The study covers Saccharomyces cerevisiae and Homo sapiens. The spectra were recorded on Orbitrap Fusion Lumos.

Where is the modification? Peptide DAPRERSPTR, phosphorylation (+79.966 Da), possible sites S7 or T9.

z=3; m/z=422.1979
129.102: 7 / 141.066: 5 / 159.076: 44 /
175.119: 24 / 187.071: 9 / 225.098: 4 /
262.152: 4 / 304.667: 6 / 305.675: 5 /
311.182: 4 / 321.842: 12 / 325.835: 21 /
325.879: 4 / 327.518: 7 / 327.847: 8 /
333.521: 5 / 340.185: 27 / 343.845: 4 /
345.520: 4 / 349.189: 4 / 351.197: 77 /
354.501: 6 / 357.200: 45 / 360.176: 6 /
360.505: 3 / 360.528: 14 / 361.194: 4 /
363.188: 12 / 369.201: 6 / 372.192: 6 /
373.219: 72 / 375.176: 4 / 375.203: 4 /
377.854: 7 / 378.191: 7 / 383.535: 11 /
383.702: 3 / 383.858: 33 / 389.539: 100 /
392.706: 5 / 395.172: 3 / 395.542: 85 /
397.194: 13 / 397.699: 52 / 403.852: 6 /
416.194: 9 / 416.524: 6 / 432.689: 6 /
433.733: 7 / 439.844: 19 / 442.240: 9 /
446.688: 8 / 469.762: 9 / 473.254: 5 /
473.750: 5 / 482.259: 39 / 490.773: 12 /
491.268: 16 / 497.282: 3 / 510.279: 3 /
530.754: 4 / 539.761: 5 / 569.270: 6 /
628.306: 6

The ions y3 at 373.219 and b7^2 at 446.688 fit S7 and not T9. The modification is located at S7, i.e. DAPRERS(ph)PTR.

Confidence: 0.99
Assigned peaks: {"159.076": "a2", "175.119": "y1", "187.071": "b2", "360.176": "y8^3", "360.505": "y8^3 M+1", "363.188": "b6^2", "373.219": "y3", "383.858": "y9^3", "389.539": "precursor-H3PO4^3", "397.699": "b7-H3PO4^2", "416.194": "precursor-H2O^3", "416.524": "precursor-NH3^3", "442.240": "y4-H3PO4", "446.688": "b7^2", "490.773": "y8-H3PO4^2", "530.754": "y8-H2O^2", "539.761": "y8^2", "569.270": "b5"}